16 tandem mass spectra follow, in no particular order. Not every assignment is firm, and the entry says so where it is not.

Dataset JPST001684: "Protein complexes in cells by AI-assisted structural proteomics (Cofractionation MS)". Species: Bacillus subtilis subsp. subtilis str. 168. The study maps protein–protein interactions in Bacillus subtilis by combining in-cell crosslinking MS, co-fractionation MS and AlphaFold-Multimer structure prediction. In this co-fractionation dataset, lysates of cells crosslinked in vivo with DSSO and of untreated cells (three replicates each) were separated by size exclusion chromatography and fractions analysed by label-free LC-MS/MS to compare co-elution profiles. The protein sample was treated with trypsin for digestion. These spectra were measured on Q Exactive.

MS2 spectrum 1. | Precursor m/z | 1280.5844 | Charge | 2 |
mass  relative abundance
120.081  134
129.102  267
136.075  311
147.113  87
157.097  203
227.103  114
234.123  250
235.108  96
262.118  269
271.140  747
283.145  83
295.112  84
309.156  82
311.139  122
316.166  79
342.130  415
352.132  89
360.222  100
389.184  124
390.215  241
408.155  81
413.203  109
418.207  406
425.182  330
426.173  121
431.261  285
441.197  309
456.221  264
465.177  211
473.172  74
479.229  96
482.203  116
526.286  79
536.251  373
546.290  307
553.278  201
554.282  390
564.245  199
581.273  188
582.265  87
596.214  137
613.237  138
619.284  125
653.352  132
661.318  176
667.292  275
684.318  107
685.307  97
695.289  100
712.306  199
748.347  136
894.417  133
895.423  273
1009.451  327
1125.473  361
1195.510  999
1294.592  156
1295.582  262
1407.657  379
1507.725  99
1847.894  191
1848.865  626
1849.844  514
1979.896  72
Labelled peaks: 120.08 [Imm-F]; 129.10 [a2]; 136.08 [Imm-Y]; 147.11 [y1]; 157.10 [b2]; 271.14 [b3]; 342.13 [internal-PED]; 360.22 [y3]; 390.22 [a4]; 418.21 [b4]; 425.18 [internal-NFY]; 431.26 [y4]; 441.20 [internal-PEDV]; 473.17 [internal-MPED]; 546.29 [y5]; 553.28 [a5]; 554.28 [internal-PEDVL]; 564.25 [b5-NH3]; 581.27 [b5]; 653.35 [internal-PEDVLV]; 661.32 [y6]; 684.32 [a6]; 695.29 [b6-NH3]; 712.31 [b6]; 748.35 [y7]; 895.42 [y8]; 1125.47 [y10]; 1295.58 [y12]; 1507.73 [y14]; 1848.87 [y17]; 1979.90 [y18]
Peptide: GVNFYMPEDVLVADDFSN[Deamidated]DANVK
Chance of being right: 98%

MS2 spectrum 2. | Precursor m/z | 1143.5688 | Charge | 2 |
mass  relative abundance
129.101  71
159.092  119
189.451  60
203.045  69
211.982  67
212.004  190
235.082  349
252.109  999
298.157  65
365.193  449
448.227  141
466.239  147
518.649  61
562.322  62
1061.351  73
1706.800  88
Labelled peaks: 129.10 [y1-H2O]; 159.09 [Imm-W]; 235.08 [b2-NH3]; 252.11 [b2]; 365.19 [b3]; 448.23 [b4-H2O]; 466.24 [b4]; 1706.80 [y14]
Peptide: NHITISEVNEEEWATAWKK isolated at M+1
Chance of being right: 60%
Could also be: none of these (40%)

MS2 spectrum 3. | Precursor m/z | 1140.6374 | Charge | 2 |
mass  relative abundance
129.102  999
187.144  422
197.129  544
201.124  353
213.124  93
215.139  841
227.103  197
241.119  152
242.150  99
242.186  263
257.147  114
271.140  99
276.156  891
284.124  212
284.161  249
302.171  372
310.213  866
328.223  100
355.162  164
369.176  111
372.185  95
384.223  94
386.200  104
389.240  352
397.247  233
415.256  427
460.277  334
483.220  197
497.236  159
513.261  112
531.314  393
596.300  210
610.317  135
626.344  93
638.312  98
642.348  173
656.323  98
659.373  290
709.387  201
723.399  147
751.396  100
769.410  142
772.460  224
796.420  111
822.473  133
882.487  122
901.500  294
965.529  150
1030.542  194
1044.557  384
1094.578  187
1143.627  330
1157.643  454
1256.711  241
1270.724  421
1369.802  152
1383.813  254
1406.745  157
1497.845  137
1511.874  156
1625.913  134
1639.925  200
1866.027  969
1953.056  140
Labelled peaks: 187.14 [a2]; 197.13 [b2-H2O]; 201.12 [internal-LS]; 215.14 [b2]; 227.10 [internal-PE]; 242.15 [internal-QL]; 242.19 [internal-LK]; 271.14 [internal-QAA]; 276.16 [y2]; 284.12 [internal-PEG]; 284.16 [internal-TLS-H2O]; 302.17 [internal-TLS]; 310.21 [b3-H2O]; 328.22 [b3]; 355.16 [internal-PEGA]; 384.22 [internal-IQAA]; 389.24 [y3]; 397.25 [b4-H2O]; 415.26 [b4]; 460.28 [y4]; 483.22 [internal-PEGAQ]; 531.31 [y5]; 596.30 [internal-PEGAQL]; 642.35 [y6-NH3]; 659.37 [y6]; 751.40 [b8-H2O]; 769.41 [b8]; 772.46 [y7]; 901.50 [y8]; 1044.56 [y9]; 1157.64 [y10]; 1270.72 [y11]; 1383.81 [y12]; 1511.87 [y13]; 1639.93 [y15]; 1866.03 [y17]; 1953.06 [y18]
Peptide: ITLSPEGAQLLLE[Methyl]EIQAALKE
Chance of being right: 85%
Could also be: none of these (15%)

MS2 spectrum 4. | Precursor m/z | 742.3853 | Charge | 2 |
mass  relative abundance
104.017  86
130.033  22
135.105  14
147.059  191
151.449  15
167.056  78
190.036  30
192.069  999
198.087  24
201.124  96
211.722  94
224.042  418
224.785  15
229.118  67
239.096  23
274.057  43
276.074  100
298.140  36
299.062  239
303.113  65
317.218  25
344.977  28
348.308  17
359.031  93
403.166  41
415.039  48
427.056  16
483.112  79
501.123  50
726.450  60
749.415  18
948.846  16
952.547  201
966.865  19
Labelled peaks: 201.12 [a2]; 229.12 [b2]; 317.22 [y3]; 403.17 [b3]; 726.45 [y7]; 952.55 [y9]
Peptide: DLC[+71.0371]QPEPLAQIGK isolated at M+1
Chance of being right: 70%
Could also be: none of these (30%)

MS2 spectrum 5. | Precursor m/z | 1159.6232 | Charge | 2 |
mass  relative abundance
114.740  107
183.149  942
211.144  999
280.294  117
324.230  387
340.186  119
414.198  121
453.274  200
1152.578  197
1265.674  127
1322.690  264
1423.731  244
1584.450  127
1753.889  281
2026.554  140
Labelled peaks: no assignments
Peptide: no reliable match

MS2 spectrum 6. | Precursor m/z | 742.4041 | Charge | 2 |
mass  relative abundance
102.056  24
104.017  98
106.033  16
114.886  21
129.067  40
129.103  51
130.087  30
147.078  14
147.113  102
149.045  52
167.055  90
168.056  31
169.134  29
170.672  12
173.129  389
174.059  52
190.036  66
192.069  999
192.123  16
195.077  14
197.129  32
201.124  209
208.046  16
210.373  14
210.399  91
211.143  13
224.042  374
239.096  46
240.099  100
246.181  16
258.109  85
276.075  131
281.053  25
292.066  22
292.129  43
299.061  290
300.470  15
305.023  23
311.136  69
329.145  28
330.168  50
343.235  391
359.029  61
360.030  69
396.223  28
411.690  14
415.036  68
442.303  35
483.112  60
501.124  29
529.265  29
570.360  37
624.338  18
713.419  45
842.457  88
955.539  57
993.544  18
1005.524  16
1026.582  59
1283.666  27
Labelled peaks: 102.06 [Imm-E]; 129.10 [y1-H2O]; 130.09 [y1-NH3]; 147.11 [y1]; 173.13 [a2]; 201.12 [b2]; 246.18 [y2]; 311.14 [internal-EQA-H2O]; 329.15 [internal-EQA]; 330.17 [b3]; 343.24 [y3]; 442.30 [y4]; 529.27 [b5]; 570.36 [y6]; 624.34 [b6-H2O]; 713.42 [y7]; 842.46 [y8]; 955.54 [y9]; 1026.58 [y10]
Peptide: TVEQAIEE[Methyl]GAVPVK
Chance of being right: 90%

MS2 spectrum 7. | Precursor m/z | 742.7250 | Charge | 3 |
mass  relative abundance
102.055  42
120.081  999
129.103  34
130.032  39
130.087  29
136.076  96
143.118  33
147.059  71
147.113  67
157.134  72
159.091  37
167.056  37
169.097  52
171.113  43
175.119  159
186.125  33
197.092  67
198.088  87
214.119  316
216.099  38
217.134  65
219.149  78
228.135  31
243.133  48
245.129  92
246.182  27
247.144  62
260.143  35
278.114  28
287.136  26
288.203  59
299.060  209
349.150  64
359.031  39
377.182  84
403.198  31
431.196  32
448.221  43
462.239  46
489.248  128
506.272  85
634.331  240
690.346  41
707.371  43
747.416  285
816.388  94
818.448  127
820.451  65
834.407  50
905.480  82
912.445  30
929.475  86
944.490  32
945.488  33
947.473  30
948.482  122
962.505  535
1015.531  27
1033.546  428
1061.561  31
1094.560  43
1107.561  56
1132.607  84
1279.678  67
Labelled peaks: 102.06 [Imm-E]; 120.08 [Imm-F]; 136.08 [Imm-Y]; 143.12 [internal-VA-CO]; 159.09 [Imm-W]; 171.11 [internal-VA]; 175.12 [y1]; 186.13 [a2]; 197.09 [b2-NH3]; 198.09 [internal-AGS-H2O]; 214.12 [b2]; 216.10 [internal-AGS]; 219.15 [internal-FV-CO]; 228.14 [internal-VAG]; 243.13 [internal-LE]; 245.13 [y3-NH3 2+]; 247.14 [internal-FV]; 278.11 [internal-NY]; 287.14 [internal-AGSA]; 288.20 [y2]; 349.15 [internal-NYA]; 377.18 [b3]; 431.20 [b4-NH3]; 448.22 [b4]; 489.25 [y3-NH3]; 506.27 [y3]; 634.33 [y4]; 690.35 [b6]; 747.42 [y5]; 816.39 [b8-H2O]; 818.45 [y6]; 834.41 [b8]; 905.48 [y7]; 929.48 [b9-H2O]; 944.49 [y8-H2O]; 945.49 [y8-H2O iso1]; 962.51 [y8]; 1015.53 [y9-H2O]; 1033.55 [y9]; 1094.56 [b10]; 1132.61 [y10]; 1279.68 [y11]
Peptide: VNYALEGSIFVAGSAIQW[Dioxidation]LR
Chance of being right: 90%

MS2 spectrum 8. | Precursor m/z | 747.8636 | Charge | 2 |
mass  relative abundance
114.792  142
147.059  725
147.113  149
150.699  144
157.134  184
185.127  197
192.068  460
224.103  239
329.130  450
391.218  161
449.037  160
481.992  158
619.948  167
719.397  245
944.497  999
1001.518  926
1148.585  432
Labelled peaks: 329.13 [b3-H2O]; 944.50 [y10]; 1001.52 [y11]; 1148.59 [y12]
Peptide: ATC[+71.0371]FGPAGATGVMAR[+14.0157]
Chance of being right: 35%
Could also be: none of these (65%)

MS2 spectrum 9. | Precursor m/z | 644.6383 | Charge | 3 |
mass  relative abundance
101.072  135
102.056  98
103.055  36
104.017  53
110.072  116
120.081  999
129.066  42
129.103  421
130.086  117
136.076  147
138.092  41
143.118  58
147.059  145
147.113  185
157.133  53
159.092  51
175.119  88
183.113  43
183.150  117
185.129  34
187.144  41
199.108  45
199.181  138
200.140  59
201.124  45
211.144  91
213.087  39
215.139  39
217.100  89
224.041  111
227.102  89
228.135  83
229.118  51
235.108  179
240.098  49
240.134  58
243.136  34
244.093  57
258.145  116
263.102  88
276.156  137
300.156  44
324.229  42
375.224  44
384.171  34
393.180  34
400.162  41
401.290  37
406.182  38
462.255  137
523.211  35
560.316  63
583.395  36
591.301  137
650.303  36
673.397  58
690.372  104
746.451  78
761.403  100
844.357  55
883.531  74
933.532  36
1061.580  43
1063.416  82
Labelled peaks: 101.07 [Imm-Q]; 102.06 [Imm-E]; 120.08 [Imm-F]; 129.10 [y1-H2O]; 130.09 [y1-NH3]; 147.11 [y1]; 235.11 [a2]; 258.15 [y2-H2O]; 263.10 [b2]; 276.16 [y2]; 300.16 [internal-AVE]; 375.22 [y3]; 462.26 [y4]; 591.30 [y5]; 690.37 [y6]; 761.40 [y7]
Peptide: FDQTIC[Propionamide]LEQAVESVEK with a sodium ion in place of a proton (+21.982 Da) (unlocalised)
Chance of being right: 40%
Could also be: none of these (60%)

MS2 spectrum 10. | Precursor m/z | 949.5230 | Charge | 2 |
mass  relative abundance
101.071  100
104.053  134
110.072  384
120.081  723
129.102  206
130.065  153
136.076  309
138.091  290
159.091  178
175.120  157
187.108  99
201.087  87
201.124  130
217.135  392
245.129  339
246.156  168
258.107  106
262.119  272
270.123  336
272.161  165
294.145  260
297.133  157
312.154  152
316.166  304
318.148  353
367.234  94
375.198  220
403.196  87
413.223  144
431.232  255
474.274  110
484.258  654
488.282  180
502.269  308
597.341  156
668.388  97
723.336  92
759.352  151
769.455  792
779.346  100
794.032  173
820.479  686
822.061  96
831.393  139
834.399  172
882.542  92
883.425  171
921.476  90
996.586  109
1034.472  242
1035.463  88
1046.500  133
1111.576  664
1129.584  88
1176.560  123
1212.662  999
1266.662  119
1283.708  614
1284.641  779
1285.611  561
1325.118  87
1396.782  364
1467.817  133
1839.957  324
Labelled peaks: 104.05 [Imm-M]; 175.12 [y1]; 187.11 [b2]; 201.09 [internal-EA]; 246.16 [y2]; 318.15 [b3]; 375.20 [y3]; 413.22 [b4-H2O]; 431.23 [b4]; 474.27 [a5]; 484.26 [b5-H2O]; 488.28 [y4]; 502.27 [b5]; 597.34 [b6-H2O]; 668.39 [b7-H2O]; 769.46 [y7]; 882.54 [y8]; 996.59 [y9]; 1111.58 [b11-H2O]; 1129.58 [b11]; 1212.66 [y11]; 1266.66 [y12-NH3]; 1283.71 [y12]; 1396.78 [y13]; 1467.82 [y14]
Peptide: SVMLALATDNLPAIIEAR
Chance of being right: 99%

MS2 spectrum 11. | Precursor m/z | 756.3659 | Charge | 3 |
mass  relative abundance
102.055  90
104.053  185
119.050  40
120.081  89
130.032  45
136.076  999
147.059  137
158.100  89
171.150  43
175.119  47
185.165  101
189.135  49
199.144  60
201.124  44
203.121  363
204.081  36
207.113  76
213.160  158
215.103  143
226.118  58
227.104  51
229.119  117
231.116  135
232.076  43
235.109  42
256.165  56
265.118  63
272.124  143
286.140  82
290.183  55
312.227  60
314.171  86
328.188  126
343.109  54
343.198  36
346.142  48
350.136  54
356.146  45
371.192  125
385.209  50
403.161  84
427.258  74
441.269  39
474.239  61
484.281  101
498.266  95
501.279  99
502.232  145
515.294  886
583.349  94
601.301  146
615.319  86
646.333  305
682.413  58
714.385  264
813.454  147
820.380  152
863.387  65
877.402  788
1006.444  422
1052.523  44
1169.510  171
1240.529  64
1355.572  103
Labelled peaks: 102.06 [Imm-E]; 104.05 [Imm-M]; 136.08 [Imm-Y]; 171.15 [internal-VV-CO]; 185.17 [internal-VL-CO]; 189.14 [y1]; 199.14 [internal-VV]; 203.12 [a2]; 204.08 [internal-GC[+71.0371]-CO]; 207.11 [internal-AY-CO]; 213.16 [internal-VL]; 215.10 [internal-VD]; 226.12 [internal-PQ]; 231.12 [b2]; 232.08 [internal-GC[+71.0371]]; 235.11 [internal-AY]; 256.17 [internal-GVV]; 272.12 [internal-VDG]; 286.14 [internal-VDA]; 290.18 [y2]; 312.23 [internal-VVL]; 314.17 [internal-VVD]; 346.14 [b3]; 350.14 [internal-DAY]; 371.19 [internal-VDGV]; 385.21 [internal-VVDA]; 403.16 [b4]; 427.26 [internal-LVVD]; 474.24 [a5]; 498.27 [y4-NH3]; 502.23 [b5]; 515.29 [y4]; 601.30 [b6]; 646.33 [y5]; 714.39 [b7]; 813.45 [b8]; 820.38 [y6]; 877.40 [y7]; 1006.44 [y8]; 1169.51 [y9]; 1355.57 [y11]
Peptide: MVDGVVLVVDAYEGC[+71.0371]MPQTR[+14.0157]
Chance of being right: 40%
Could also be: none of these (60%)

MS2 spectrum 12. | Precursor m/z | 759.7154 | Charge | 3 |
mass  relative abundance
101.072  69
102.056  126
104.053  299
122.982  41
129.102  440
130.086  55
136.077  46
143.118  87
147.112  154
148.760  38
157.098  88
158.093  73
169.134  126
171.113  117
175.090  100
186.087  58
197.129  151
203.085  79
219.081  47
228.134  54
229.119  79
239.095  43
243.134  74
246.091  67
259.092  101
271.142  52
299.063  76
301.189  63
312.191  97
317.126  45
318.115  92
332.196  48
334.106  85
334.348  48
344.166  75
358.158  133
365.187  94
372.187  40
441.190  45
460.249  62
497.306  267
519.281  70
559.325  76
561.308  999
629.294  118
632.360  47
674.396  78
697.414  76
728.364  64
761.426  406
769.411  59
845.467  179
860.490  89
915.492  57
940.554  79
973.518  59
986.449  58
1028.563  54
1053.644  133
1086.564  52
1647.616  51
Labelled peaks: 102.06 [Imm-E]; 104.05 [Imm-M]; 129.10 [y1-H2O]; 130.09 [y1-NH3]; 143.12 [internal-AV-CO]; 147.11 [y1]; 169.13 [internal-PV-CO]; 171.11 [internal-AV]; 175.09 [a2]; 197.13 [internal-PV]; 203.09 [b2]; 219.08 [internal-M[Oxidation]A]; 229.12 [internal-VE]; 243.13 [internal-EI]; 259.09 [internal-EE]; 301.19 [y3-CH4SO]; 312.19 [internal-PTI]; 318.12 [b3]; 344.17 [internal-PVM[Oxidation]]; 365.19 [y3]; 497.31 [y5-CH4SO]; 561.31 [y5]; 629.29 [b6]; 674.40 [y6]; 728.36 [b7]; 761.43 [y7]; 860.49 [y8]; 986.45 [b9]; 1028.56 [y10-H2O]
Peptide: MADPTIVEEIMN[Deamidated]AVSIPVM[Oxidation]AK isolated at M+1
Chance of being right: 70%
Could also be: MADPTIVEEIMNAVSIPVM[Oxidation]AK isolated at M+2 (20%)
Either deamidation, or the instrument picked a heavier isotope.

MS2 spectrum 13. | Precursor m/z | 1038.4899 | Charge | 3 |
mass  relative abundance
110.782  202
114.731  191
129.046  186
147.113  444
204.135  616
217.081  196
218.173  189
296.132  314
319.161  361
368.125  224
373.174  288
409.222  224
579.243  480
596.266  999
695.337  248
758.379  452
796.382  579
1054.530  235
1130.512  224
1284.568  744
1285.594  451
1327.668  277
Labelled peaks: 147.11 [y1]; 204.14 [y2]; 217.08 [internal-TD]; 296.13 [b3]; 319.16 [y3]; 373.17 [internal-VGTD]; 409.22 [b4]; 579.24 [y5-NH3]; 596.27 [y5]; 695.34 [y6]; 758.38 [b7]; 796.38 [y7]; 1130.51 [b11]
Peptide: ASHLSYVGDAEVGTDVNLGC[+71.0371]GSITVNYDGK isolated at M+1
Chance of being right: 90%

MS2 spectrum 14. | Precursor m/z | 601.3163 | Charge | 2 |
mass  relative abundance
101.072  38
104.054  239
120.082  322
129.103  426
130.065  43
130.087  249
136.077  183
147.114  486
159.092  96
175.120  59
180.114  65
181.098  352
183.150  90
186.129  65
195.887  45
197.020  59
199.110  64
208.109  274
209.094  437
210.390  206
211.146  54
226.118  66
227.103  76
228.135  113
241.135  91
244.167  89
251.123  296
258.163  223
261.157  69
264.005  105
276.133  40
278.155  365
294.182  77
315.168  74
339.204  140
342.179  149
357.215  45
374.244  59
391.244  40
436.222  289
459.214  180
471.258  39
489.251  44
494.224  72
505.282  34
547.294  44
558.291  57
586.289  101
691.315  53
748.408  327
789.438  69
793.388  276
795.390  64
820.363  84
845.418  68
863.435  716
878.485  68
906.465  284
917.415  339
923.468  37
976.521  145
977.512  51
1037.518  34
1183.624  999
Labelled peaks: 101.07 [a1]; 104.05 [Imm-M]; 129.10 [y1-H2O]; 130.09 [y1-NH3]; 147.11 [y1]; 183.15 [internal-PI-CO]; 208.11 [b2-H2O]; 209.09 [b2-NH3]; 211.15 [internal-PI]; 226.12 [b2]; 228.14 [internal-NI]; 278.16 [y2]; 315.17 [internal-SNI]; 339.20 [b3]; 391.24 [y3]; 436.22 [b4-H2O]; 494.22 [b5-NH3]; 505.28 [y4]; 748.41 [y7]; 793.39 [b8-H2O]; 845.42 [y8-H2O]; 863.44 [y8]; 906.47 [b9-H2O]; 976.52 [y9]; 1037.52 [b10-H2O]
Peptide: QPIN[Deamidated]GVSNIMK
Chance of being right: 99%

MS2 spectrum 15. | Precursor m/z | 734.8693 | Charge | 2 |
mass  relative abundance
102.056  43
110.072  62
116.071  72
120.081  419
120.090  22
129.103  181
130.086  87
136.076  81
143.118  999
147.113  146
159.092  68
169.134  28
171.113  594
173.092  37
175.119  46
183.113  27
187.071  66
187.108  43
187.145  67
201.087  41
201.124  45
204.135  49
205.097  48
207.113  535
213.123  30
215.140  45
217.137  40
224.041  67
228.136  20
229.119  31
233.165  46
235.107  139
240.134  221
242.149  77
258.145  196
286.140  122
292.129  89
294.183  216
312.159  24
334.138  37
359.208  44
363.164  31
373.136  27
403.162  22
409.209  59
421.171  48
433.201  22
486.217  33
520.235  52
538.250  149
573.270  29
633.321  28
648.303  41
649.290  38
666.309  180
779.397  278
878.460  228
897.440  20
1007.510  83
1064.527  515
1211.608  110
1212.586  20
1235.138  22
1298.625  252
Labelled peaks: no assignments
Peptide: unidentified

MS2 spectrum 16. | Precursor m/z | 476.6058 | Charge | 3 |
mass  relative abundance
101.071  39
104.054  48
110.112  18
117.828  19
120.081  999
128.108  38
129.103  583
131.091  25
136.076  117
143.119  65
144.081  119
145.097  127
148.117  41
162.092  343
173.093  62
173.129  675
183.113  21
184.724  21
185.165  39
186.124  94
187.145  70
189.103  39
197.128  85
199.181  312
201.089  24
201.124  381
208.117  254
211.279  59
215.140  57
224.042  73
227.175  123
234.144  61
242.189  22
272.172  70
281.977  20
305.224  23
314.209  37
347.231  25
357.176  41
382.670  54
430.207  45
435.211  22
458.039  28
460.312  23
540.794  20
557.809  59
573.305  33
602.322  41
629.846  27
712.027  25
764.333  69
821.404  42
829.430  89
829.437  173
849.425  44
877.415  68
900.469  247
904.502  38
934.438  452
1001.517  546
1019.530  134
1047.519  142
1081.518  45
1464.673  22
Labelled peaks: 120.08 [Imm-F]; 145.10 [internal-TA-CO]; 173.09 [internal-TA]; 173.13 [a2]; 183.11 [b2-H2O]; 187.15 [internal-IT-CO]; 197.13 [internal-IT-H2O]; 199.18 [internal-II-CO]; 201.12 [b2]; 215.14 [internal-IT]; 227.18 [internal-II]; 272.17 [y2]; 314.21 [b3]; 557.81 [y11 2+]; 829.43 [y8]; 900.47 [y9]; 1001.52 [y10]
Peptide: TVIITAGN[Ammonia-loss]GAFKPR
Chance of being right: 35%
Could also be: none of these (65%)